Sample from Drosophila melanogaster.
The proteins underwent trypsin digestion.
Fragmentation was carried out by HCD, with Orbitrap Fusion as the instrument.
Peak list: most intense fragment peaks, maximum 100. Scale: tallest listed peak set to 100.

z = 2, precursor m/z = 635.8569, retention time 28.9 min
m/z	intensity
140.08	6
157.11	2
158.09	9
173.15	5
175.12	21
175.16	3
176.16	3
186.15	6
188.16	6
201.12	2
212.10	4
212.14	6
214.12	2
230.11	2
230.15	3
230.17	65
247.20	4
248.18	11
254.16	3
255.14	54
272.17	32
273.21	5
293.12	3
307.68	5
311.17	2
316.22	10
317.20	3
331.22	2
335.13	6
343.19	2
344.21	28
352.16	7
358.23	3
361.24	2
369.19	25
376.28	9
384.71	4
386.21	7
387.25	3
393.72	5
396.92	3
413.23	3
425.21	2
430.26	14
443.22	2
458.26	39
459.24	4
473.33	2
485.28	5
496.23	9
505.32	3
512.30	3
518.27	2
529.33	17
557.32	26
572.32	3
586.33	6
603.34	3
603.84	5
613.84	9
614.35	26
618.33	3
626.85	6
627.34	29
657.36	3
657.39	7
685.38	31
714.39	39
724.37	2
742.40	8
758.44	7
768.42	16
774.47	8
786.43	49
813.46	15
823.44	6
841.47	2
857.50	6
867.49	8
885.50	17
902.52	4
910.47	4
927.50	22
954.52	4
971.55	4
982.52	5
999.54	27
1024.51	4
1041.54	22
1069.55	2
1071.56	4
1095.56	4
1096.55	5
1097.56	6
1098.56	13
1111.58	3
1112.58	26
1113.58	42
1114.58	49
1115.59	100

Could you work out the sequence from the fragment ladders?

The precursor, m/z 635.8569 with charge state 2+, has neutral mass 1269.699 Da.

y ladder (C-terminus first), start = water + proton (19.018):
y1 175.12: +156.10 = R
y2 272.17: +97.05 = P
y3 386.21: +114.04 = N
y4 485.28: +99.07 = V
y5 586.33: +101.05 = T
y6 657.36: +71.03 = A
y7 714.39: +57.03 = G
y8 813.46: +99.07 = V
y9 927.50: +114.04 = N
What remains between the final y ion and the whole peptide (MH+)? 343.21 = N with the terminal +229.16

b ions read from the N-terminal end; the starting point is a proton (1.007):
b1 344.21: +343.20 = N with the terminal +229.16
b2 458.26: +114.05 = N
b3 557.32: +99.06 = V
b4 614.35: +57.03 = G
b5 685.38: +71.03 = A
b6 786.43: +101.05 = T
b7 885.50: +99.07 = V
b8 999.54: +114.04 = N
Gap between the last b ion and the whole peptide (MH+, less water): 253.16 = a gap that could be P + R

The matching peptide is [TMT6plex]-NNVGATVNPR; 1269.699 Da is its calculated mass.

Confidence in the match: 0.99
Fragment assignments: {"y1": 175.12, "y2": 272.17, "y3": 386.21, "y4": 485.28, "y5": 586.33, "y6": 657.36, "y7": 714.39, "y8": 813.46, "y9": 927.50, "b1": 344.21, "b2": 458.26, "b3": 557.32, "b4": 614.35, "b5": 685.38, "b6": 786.43, "b7": 885.50, "b8": 999.54, "y1-H2O": 157.11, "y1-NH3": 158.09, "y2-H2O": 254.16, "y2-NH3": 255.14, "y3-NH3": 369.19, "y9-NH3": 910.47, "b6-H2O": 768.42, "b7-H2O": 867.49, "b8-NH3": 982.52, "a1": 316.22, "a2": 430.26, "a3": 529.33, "a6": 758.44, "a7": 857.50, "a8": 971.55, "prec-H2O++": 626.85, "prec-NH3++": 627.34, "internal-TV": 201.12, "internal-NP": 212.10, "internal-NV": 214.12, "internal-GAT": 230.11, "internal-VNP": 311.17, "tag ion": 230.17}